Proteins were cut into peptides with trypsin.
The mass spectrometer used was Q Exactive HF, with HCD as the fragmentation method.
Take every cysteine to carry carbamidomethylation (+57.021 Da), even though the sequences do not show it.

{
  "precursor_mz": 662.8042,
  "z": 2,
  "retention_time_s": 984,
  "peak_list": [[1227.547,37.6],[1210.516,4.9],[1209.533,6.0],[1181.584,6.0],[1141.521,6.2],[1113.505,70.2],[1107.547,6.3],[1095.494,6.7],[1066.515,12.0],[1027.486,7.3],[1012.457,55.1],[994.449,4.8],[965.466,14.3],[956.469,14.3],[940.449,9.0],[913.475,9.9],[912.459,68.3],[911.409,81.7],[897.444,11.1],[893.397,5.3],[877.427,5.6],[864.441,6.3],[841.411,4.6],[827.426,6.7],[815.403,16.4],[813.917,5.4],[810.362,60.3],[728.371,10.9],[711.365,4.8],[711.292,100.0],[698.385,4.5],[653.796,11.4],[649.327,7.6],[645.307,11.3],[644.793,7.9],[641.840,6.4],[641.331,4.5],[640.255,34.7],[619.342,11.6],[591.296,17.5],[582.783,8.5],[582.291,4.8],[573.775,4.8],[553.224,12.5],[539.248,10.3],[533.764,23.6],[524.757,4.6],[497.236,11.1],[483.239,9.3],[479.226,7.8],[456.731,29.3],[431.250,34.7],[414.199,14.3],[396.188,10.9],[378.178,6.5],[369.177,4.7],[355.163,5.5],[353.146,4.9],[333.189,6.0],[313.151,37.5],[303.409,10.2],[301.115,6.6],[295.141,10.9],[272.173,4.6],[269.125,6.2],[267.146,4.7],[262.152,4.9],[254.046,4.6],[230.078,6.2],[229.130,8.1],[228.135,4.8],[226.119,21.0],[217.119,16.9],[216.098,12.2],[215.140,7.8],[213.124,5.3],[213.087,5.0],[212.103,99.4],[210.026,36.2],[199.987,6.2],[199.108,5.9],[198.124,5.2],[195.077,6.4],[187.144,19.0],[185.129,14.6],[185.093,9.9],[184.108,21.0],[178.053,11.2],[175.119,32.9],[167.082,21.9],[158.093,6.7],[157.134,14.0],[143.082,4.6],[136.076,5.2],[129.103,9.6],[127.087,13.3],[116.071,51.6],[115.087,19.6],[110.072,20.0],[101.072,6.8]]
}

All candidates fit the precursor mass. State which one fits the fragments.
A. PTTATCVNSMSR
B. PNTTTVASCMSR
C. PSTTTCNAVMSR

B (PNTTTVASCMSR).

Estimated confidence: near certain
Fragment annotation:
- 711.292: y6
- 212.103: b2
- 911.409: y8
- 1113.505: y10
- 810.362: y7
- 1012.457: y9
- 1227.547: y11
- 313.151: b3
- 640.255: y5
- 175.119: y1
- 184.108: a2
- 414.199: b4
- 553.224: y4
- 216.098: internal NT
- 653.796: parent-H2O++
- 497.236: b5-H2O
- 396.188: b4-H2O
- 295.141: b3-H2O
- 158.093: y1-NH3
- 1095.494: y10-H2O
- 195.077: b2-NH3
- 1209.533: y11-H2O
- 893.397: y8-H2O
- 262.152: y2
- 1210.516: y11-NH3
- 994.449: y9-H2O